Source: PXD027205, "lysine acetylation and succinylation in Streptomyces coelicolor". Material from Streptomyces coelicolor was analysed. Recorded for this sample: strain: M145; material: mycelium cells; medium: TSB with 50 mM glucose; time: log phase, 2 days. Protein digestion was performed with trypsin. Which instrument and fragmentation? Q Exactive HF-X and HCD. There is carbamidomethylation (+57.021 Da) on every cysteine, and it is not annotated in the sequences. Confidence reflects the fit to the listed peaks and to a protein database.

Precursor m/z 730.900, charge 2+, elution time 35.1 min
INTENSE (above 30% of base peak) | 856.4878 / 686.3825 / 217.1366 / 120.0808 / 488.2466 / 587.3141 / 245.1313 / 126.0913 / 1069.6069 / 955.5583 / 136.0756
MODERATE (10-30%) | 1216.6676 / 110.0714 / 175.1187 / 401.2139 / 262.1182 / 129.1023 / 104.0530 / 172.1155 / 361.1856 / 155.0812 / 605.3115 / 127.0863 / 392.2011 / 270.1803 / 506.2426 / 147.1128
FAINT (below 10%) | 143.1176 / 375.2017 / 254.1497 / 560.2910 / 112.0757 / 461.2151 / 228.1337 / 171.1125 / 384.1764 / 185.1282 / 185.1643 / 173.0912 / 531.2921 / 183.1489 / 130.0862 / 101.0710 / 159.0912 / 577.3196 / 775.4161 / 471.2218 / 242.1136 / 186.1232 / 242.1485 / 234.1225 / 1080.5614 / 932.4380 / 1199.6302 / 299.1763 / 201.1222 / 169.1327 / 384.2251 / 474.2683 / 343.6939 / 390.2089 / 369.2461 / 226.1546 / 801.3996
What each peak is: 175.1187 [y1], 401.2139 [y3], 488.2466 [y4], 587.3141 [y5], 686.3825 [y6], 343.6939 [y6++], 856.4878 [y7], 955.5583 [y8], 1069.6069 [y9], 1216.6676 [y10], 245.1313 [b2], 392.2011 [b3], 506.2426 [b4], 605.3115 [b5], 775.4161 [b6], 471.2218 [y4-NH3], 1199.6302 [y10-NH3], 217.1366 [a2], 577.3196 [a5], 234.1225 [int FN-CO], 262.1182 [int FN], 270.1803 [int VK[Acetyl]], 361.1856 [int FNV], 369.2461 [int VK[Acetyl]V], 375.2017 [int LFN], 384.2251 [int NVK[Acetyl]], 474.2683 [int LFNV], 531.2921 [int FNVK[Acetyl]], 104.0530 [immonium M], 120.0808 [immonium F], 126.0913 [immonium K(ac)-NH3], 143.1176 [immonium K(ac)]
Proposed sequence: MLFNVK[Acetyl]VVSPER
Match confidence: confident, 99%
Formula: C66H109N17O18S
Bond coverage: 9 of 11
From protein: Probable cytochrome c oxidase subunit 2 (ctaC, Q9X814)